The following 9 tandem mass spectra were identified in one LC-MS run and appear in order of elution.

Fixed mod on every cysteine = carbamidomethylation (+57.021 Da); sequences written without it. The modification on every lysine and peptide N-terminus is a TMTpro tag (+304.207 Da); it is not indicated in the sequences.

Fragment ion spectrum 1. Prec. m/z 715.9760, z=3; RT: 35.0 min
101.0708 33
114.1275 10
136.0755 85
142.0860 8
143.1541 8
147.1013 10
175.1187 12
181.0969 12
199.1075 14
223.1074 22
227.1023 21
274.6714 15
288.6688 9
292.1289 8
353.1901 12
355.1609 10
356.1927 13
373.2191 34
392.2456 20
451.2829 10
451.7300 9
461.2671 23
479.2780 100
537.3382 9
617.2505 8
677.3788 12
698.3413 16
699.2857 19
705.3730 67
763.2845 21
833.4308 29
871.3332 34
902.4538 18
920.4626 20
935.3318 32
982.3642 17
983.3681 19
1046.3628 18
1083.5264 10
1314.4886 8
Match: SSPEQSYQGDM(+15.99)Y(+79.97)PTR (confident)
Peaks accounted for:
101.0708 33 imm(Q)
114.1275 10 unassigned
136.0755 85 imm(Y)
142.0860 8 unassigned
143.1541 8 unassigned
147.1013 10 unassigned
175.1187 12 y1
181.0969 12 internal-PT-18
199.1075 14 internal-PT
223.1074 22 unassigned
227.1023 21 internal-PE
274.6714 15 unassigned
288.6688 9 unassigned
292.1289 8 internal-YQ
353.1901 12 unassigned
355.1609 10 internal-PEQ
356.1927 13 y3-17
373.2191 34 y3
392.2456 20 b1
451.2829 10 a2
451.7300 9 unassigned
461.2671 23 b2-18
479.2780 100 b2
537.3382 9 unassigned
617.2505 8 unassigned
677.3788 12 a4
698.3413 16 unassigned
699.2857 19 y5-64
705.3730 67 b4
763.2845 21 y5
833.4308 29 b5
871.3332 34 y7-64
902.4538 18 b6-18
920.4626 20 b6
935.3318 32 y7
982.3642 17 unassigned
983.3681 19 unassigned
1046.3628 18 y8-17
1083.5264 10 b7
1314.4886 8 unassigned

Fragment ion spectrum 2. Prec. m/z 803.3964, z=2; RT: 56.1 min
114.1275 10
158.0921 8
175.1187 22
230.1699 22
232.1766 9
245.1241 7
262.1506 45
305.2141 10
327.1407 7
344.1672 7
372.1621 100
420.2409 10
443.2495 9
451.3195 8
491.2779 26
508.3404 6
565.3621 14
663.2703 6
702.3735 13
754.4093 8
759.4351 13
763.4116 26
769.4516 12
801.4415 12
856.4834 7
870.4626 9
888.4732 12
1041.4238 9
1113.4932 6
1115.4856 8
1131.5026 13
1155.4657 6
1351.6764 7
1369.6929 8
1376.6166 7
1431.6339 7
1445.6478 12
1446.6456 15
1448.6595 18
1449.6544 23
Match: DY(+79.97)SSGFGGK (fairly confident)
Peaks accounted for:
114.1275 10 unassigned
158.0921 8 unassigned
175.1187 22 unassigned
230.1699 22 unassigned
232.1766 9 unassigned
245.1241 7 unassigned
262.1506 45 unassigned
305.2141 10 whole tag
327.1407 7 unassigned
344.1672 7 unassigned
372.1621 100 unassigned
420.2409 10 b1
443.2495 9 unassigned
451.3195 8 y1
491.2779 26 unassigned
508.3404 6 y2
565.3621 14 y3
663.2703 6 b2
702.3735 13 unassigned
754.4093 8 p-98^2
759.4351 13 unassigned
763.4116 26 unassigned
769.4516 12 y5
801.4415 12 unassigned
856.4834 7 y6
870.4626 9 unassigned
888.4732 12 unassigned
1041.4238 9 b6
1113.4932 6 unassigned
1115.4856 8 unassigned
1131.5026 13 unassigned
1155.4657 6 b8
1351.6764 7 unassigned
1369.6929 8 unassigned
1376.6166 7 unassigned
1431.6339 7 unassigned
1445.6478 12 unassigned
1446.6456 15 unassigned
1448.6595 18 unassigned
1449.6544 23 unassigned

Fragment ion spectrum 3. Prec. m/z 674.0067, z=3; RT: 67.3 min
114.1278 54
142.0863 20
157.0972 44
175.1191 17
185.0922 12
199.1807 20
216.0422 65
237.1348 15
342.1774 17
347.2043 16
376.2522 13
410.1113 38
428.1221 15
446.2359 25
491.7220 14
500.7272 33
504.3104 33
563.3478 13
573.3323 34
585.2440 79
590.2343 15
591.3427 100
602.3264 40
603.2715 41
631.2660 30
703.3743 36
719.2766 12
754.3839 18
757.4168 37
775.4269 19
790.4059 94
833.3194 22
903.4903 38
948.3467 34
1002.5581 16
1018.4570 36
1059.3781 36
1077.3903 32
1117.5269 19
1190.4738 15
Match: AQSPSY(+79.97)VISTGVSPSR (confident)
Peaks accounted for:
114.1278 54 unassigned
142.0863 20 unassigned
157.0972 44 internal-GV
175.1191 17 y1
185.0922 12 internal-SP
199.1807 20 unassigned
216.0422 65 imm(Y(ph))
237.1348 15 unassigned
342.1774 17 y3-17
347.2043 16 unassigned
376.2522 13 b1
410.1113 38 internal-PSY(+79.97)-18
428.1221 15 internal-PSY(+79.97)
446.2359 25 y4
491.7220 14 unassigned
500.7272 33 unassigned
504.3104 33 b2
563.3478 13 a3
573.3323 34 b3-18
585.2440 79 unassigned
590.2343 15 unassigned
591.3427 100 b3
602.3264 40 y6
603.2715 41 unassigned
631.2660 30 unassigned
703.3743 36 y7
719.2766 12 unassigned
754.3839 18 unassigned
757.4168 37 b5-18
775.4269 19 b5
790.4059 94 y8
833.3194 22 unassigned
903.4903 38 y9
948.3467 34 unassigned
1002.5581 16 y10
1018.4570 36 b6
1059.3781 36 unassigned
1077.3903 32 unassigned
1117.5269 19 b7
1190.4738 15 unassigned

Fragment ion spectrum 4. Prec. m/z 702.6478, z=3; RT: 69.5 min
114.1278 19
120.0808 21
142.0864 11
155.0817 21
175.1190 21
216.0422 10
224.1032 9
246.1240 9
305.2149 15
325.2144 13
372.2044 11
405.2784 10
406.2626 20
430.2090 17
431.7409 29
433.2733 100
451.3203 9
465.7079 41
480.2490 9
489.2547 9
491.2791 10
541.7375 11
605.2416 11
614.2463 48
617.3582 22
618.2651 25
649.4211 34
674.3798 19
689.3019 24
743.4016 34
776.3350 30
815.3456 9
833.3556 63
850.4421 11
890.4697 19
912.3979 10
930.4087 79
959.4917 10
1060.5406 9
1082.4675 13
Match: QPSGS(+79.97)FSTPGSATY(+79.97)VR (fairly confident)
Peaks accounted for:
114.1278 19 unassigned
120.0808 21 imm(F)
142.0864 11 unassigned
155.0817 21 internal-PG
175.1190 21 y1
216.0422 10 imm(Y(ph))
224.1032 9 unassigned
246.1240 9 unassigned
305.2149 15 whole tag
325.2144 13 unassigned
372.2044 11 unassigned
405.2784 10 a1
406.2626 20 unassigned
430.2090 17 unassigned
431.7409 29 unassigned
433.2733 100 b1
451.3203 9 unassigned
465.7079 41 y8^2
480.2490 9 unassigned
489.2547 9 unassigned
491.2791 10 unassigned
541.7375 11 unassigned
605.2416 11 unassigned
614.2463 48 unassigned
617.3582 22 b3
618.2651 25 y4
649.4211 34 unassigned
674.3798 19 b4
689.3019 24 y5
743.4016 34 b5-98
776.3350 30 y6
815.3456 9 y7-18
833.3556 63 y7
850.4421 11 unassigned
890.4697 19 b6-98
912.3979 10 y8-18
930.4087 79 y8
959.4917 10 unassigned
1060.5406 9 unassigned
1082.4675 13 unassigned

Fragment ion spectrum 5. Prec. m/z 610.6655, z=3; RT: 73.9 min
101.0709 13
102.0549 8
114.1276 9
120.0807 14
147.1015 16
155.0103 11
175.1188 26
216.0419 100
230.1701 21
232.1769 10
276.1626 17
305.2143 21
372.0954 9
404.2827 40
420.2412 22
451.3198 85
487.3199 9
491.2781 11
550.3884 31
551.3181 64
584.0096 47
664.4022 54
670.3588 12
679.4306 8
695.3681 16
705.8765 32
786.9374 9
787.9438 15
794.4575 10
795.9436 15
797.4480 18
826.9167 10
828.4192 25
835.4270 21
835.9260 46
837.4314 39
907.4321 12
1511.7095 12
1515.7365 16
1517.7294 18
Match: DAFGY(+79.97)ATLKR (fairly confident)
Peaks accounted for:
101.0709 13 unassigned
102.0549 8 unassigned
114.1276 9 unassigned
120.0807 14 imm(F)
147.1015 16 unassigned
155.0103 11 unassigned
175.1188 26 y1
216.0419 100 imm(Y(ph))
230.1701 21 unassigned
232.1769 10 unassigned
276.1626 17 unassigned
305.2143 21 whole tag
372.0954 9 unassigned
404.2827 40 unassigned
420.2412 22 b1
451.3198 85 unassigned
487.3199 9 unassigned
491.2781 11 b2
550.3884 31 unassigned
551.3181 64 unassigned
584.0096 47 unassigned
664.4022 54 unassigned
670.3588 12 y8^2
679.4306 8 unassigned
695.3681 16 b4
705.8765 32 y9^2
786.9374 9 unassigned
787.9438 15 unassigned
794.4575 10 unassigned
795.9436 15 unassigned
797.4480 18 unassigned
826.9167 10 unassigned
828.4192 25 unassigned
835.4270 21 unassigned
835.9260 46 unassigned
837.4314 39 unassigned
907.4321 12 unassigned
1511.7095 12 unassigned
1515.7365 16 unassigned
1517.7294 18 unassigned

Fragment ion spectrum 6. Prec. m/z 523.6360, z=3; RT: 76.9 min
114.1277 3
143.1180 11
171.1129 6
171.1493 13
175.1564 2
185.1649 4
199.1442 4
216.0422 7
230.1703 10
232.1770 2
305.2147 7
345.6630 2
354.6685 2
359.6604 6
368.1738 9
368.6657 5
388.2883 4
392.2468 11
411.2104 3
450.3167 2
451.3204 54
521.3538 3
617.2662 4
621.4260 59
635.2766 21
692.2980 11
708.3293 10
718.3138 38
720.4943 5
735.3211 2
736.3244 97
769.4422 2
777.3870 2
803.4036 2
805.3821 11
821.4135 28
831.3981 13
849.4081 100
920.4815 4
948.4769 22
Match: SY(+79.97)TLVVAK (confident)
Peaks accounted for:
114.1277 3 unassigned
143.1180 11 internal-VA-28
171.1129 6 internal-VA
171.1493 13 internal-VV-28
175.1564 2 unassigned
185.1649 4 unassigned
199.1442 4 internal-VV
216.0422 7 imm(Y(ph))
230.1703 10 unassigned
232.1770 2 unassigned
305.2147 7 whole tag
345.6630 2 unassigned
354.6685 2 unassigned
359.6604 6 unassigned
368.1738 9 unassigned
368.6657 5 unassigned
388.2883 4 unassigned
392.2468 11 b1
411.2104 3 unassigned
450.3167 2 unassigned
451.3204 54 y1
521.3538 3 unassigned
617.2662 4 b2-18
621.4260 59 y3
635.2766 21 b2
692.2980 11 unassigned
708.3293 10 a3
718.3138 38 b3-18
720.4943 5 y4
735.3211 2 unassigned
736.3244 97 b3
769.4422 2 unassigned
777.3870 2 unassigned
803.4036 2 unassigned
805.3821 11 unassigned
821.4135 28 a4
831.3981 13 b4-18
849.4081 100 b4
920.4815 4 a5
948.4769 22 b5

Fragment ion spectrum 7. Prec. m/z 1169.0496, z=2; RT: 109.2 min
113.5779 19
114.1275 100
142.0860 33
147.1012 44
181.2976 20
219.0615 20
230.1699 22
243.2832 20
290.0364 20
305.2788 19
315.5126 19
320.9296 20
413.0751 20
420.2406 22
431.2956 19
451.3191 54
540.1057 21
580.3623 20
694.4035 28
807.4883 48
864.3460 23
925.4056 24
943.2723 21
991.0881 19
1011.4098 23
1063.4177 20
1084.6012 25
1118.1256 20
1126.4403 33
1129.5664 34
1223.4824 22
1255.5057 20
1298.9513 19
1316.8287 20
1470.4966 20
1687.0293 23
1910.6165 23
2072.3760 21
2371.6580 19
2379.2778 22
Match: DY(+79.97)SNFDQEFLNEK (confident)
Peaks accounted for:
113.5779 19 unassigned
114.1275 100 unassigned
142.0860 33 unassigned
147.1012 44 unassigned
181.2976 20 unassigned
219.0615 20 unassigned
230.1699 22 unassigned
243.2832 20 unassigned
290.0364 20 unassigned
305.2788 19 unassigned
315.5126 19 unassigned
320.9296 20 unassigned
413.0751 20 unassigned
420.2406 22 b1
431.2956 19 unassigned
451.3191 54 y1
540.1057 21 unassigned
580.3623 20 y2
694.4035 28 y3
807.4883 48 y4
864.3460 23 b4
925.4056 24 unassigned
943.2723 21 unassigned
991.0881 19 unassigned
1011.4098 23 b5
1063.4177 20 unassigned
1084.6012 25 unassigned
1118.1256 20 unassigned
1126.4403 33 b6
1129.5664 34 unassigned
1223.4824 22 unassigned
1255.5057 20 unassigned
1298.9513 19 unassigned
1316.8287 20 unassigned
1470.4966 20 unassigned
1687.0293 23 unassigned
1910.6165 23 unassigned
2072.3760 21 unassigned
2371.6580 19 unassigned
2379.2778 22 unassigned

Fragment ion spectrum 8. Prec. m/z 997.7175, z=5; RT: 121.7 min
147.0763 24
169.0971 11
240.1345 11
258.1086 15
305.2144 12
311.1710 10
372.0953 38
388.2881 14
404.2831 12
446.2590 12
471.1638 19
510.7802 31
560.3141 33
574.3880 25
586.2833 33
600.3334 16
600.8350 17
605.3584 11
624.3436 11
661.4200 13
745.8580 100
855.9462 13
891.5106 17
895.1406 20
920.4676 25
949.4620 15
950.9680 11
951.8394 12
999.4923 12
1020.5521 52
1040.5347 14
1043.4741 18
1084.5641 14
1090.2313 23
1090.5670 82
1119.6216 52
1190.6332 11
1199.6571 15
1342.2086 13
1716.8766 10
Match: VAVSTEEVQY(+79.97)LIPPESQVEKPVAEDEPAAGDKPAAAEQ (fairly confident)
Peaks accounted for:
147.0763 24 y1
169.0971 11 unassigned
240.1345 11 internal-PAA
258.1086 15 y2-18
305.2144 12 whole tag
311.1710 10 internal-PAAA
372.0953 38 unassigned
388.2881 14 unassigned
404.2831 12 b1
446.2590 12 unassigned
471.1638 19 internal-VQY(+79.97)
510.7802 31 unassigned
560.3141 33 unassigned
574.3880 25 b3
586.2833 33 y6
600.3334 16 unassigned
600.8350 17 unassigned
605.3584 11 internal-GDK
624.3436 11 unassigned
661.4200 13 b4
745.8580 100 unassigned
855.9462 13 unassigned
891.5106 17 b6
895.1406 20 unassigned
920.4676 25 unassigned
949.4620 15 unassigned
950.9680 11 unassigned
951.8394 12 unassigned
999.4923 12 unassigned
1020.5521 52 b7
1040.5347 14 unassigned
1043.4741 18 unassigned
1084.5641 14 unassigned
1090.2313 23 y26^3
1090.5670 82 y26^3 isotope
1119.6216 52 b8
1190.6332 11 y9
1199.6571 15 unassigned
1342.2086 13 unassigned
1716.8766 10 b12

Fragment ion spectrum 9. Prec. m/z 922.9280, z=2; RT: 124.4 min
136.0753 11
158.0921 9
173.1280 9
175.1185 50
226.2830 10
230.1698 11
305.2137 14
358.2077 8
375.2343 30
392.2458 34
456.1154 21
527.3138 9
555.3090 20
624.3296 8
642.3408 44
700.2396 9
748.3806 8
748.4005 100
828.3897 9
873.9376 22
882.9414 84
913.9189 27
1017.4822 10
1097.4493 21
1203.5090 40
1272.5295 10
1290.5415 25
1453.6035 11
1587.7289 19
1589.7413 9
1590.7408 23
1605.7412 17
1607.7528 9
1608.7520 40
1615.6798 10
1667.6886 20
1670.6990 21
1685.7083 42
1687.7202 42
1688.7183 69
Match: SYSPY(+79.97)DMLESIR (confident)
Peaks accounted for:
136.0753 11 imm(Y)
158.0921 9 y1-17
173.1280 9 unassigned
175.1185 50 y1
226.2830 10 unassigned
230.1698 11 unassigned
305.2137 14 whole tag
358.2077 8 y3-17
375.2343 30 y3
392.2458 34 b1
456.1154 21 internal-PY(+79.97)D
527.3138 9 a2
555.3090 20 b2
624.3296 8 b3-18
642.3408 44 b3
700.2396 9 internal-PY(+79.97)DML
748.3806 8 unassigned
748.4005 100 y6
828.3897 9 unassigned
873.9376 22 p-98^2
882.9414 84 unassigned
913.9189 27 p-18^2
1017.4822 10 unassigned
1097.4493 21 b6
1203.5090 40 y9
1272.5295 10 y10-18
1290.5415 25 y10
1453.6035 11 y11
1587.7289 19 unassigned
1589.7413 9 unassigned
1590.7408 23 unassigned
1605.7412 17 unassigned
1607.7528 9 unassigned
1608.7520 40 unassigned
1615.6798 10 unassigned
1667.6886 20 unassigned
1670.6990 21 unassigned
1685.7083 42 unassigned
1687.7202 42 unassigned
1688.7183 69 unassigned

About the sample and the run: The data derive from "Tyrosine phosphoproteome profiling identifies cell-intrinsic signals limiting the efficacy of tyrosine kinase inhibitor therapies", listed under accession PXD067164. The sample comes from Homo sapiens. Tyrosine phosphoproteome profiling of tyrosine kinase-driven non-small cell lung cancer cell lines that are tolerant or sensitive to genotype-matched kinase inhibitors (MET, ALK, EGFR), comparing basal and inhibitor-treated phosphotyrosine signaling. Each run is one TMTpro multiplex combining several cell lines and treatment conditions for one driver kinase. The sample: material: cultured cancer cells; medium: RPMI-1640 with 10% FBS; extract: phosphotyrosine peptide immunoprecipitation then Fe-NTA enrichment. Enzymatic digestion was performed using trypsin. Data were collected with HCD fragmentation on Orbitrap Exploris 480.